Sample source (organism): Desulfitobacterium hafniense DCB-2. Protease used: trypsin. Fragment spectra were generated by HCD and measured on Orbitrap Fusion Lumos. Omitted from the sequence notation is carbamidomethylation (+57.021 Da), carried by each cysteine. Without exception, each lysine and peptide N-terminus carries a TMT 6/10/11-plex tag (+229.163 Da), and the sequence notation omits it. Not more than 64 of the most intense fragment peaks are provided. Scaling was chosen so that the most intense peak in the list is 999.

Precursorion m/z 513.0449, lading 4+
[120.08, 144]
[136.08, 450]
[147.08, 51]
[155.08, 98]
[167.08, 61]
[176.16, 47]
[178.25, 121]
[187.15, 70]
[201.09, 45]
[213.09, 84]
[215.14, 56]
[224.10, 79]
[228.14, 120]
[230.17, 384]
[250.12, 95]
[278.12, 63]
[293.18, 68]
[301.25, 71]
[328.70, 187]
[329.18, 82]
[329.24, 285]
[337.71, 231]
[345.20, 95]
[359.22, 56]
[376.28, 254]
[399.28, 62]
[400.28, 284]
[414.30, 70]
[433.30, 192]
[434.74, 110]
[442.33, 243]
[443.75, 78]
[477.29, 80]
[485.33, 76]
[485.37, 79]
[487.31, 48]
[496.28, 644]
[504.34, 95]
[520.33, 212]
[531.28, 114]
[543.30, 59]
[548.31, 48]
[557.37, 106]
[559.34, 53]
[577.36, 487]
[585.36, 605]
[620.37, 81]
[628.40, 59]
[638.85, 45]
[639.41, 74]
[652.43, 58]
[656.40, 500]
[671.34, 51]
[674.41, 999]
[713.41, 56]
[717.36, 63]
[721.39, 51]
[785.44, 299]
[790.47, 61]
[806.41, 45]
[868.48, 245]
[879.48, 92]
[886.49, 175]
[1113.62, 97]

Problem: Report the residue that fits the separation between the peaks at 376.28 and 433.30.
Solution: Delta = 57.02; match: glycine (G) (residue mass 57.02).

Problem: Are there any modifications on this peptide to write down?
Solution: None to report.

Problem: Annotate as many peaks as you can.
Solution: y1 at 376.28 | y2 at 433.30 | y3 at 520.33 | y4 at 577.36 | y5 at 674.41 | y5²⁺ at 337.71 | b1 at 329.24 | b2 at 400.28 | b4 at 585.36 | b5 at 656.40 | b6 at 785.44 | b7 at 886.49 | b9 at 1113.62 | y4-H2O at 559.34 | y5-H2O²⁺ at 328.70 | b7-H2O at 868.48 | a1 at 301.25 | a4 at 557.37 | a5 at 628.40 | internal-PG at 155.08 | internal-TL-CO at 187.15 | internal-AE at 201.09 | internal-TL at 215.14 | internal-LN at 228.14 | internal-NY-CO at 250.12 | internal-NY at 278.12 | internal-TLN at 329.18 | imm. Y at 136.08 | cleaved tag at 230.17

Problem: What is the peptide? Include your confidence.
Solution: VANAAETLNYVPGSGK (0.99)